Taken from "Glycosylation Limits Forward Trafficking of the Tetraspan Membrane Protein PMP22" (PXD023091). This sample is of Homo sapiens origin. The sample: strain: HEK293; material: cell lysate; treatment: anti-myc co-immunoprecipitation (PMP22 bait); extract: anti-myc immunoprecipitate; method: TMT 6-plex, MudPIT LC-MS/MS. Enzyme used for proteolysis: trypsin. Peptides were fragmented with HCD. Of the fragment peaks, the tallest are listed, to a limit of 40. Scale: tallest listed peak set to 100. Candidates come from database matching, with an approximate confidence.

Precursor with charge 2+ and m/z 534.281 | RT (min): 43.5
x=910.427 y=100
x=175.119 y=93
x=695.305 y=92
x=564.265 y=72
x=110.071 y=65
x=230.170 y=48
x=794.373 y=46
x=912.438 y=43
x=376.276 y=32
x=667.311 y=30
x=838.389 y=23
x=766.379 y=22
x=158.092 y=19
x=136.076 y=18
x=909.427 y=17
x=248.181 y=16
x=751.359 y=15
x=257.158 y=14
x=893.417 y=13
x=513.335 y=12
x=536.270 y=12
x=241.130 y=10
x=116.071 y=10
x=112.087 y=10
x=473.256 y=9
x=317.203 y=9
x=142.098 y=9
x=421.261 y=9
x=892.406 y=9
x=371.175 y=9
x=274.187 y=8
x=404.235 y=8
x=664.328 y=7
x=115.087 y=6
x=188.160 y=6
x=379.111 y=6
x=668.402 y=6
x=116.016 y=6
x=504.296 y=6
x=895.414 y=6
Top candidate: [TMT6plex]-SSC[Carbamidomethyl]MVVR (prob. 99%)
Modified residues: a TMT 6/10/11-plex tag on the N-terminus and carbamidomethylation on C3
Monoisotopic mass: 1066.5466 Da
Cleavages seen: 6 of 6
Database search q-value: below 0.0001
Source protein: Bridge-like lipid transfer protein family member 3A (BLTP3A, Q6BDS2)
Taxon: Homo sapiens
Residues whose order the peaks leave open: none
Peak identities: 175.119 y1; 274.187 y2; 504.296 y4; 664.328 y5; 751.359 y6; 317.203 b1; 404.235 b2; 564.265 b3; 695.305 b4; 794.373 b5; 158.092 y1-NH3; 257.158 y2-NH3; 536.270 a3; 667.311 a4; 766.379 a5; 379.111 internal SC[Carbamidomethyl]M; 112.087 Imm-R-NH3; 230.170 tag ion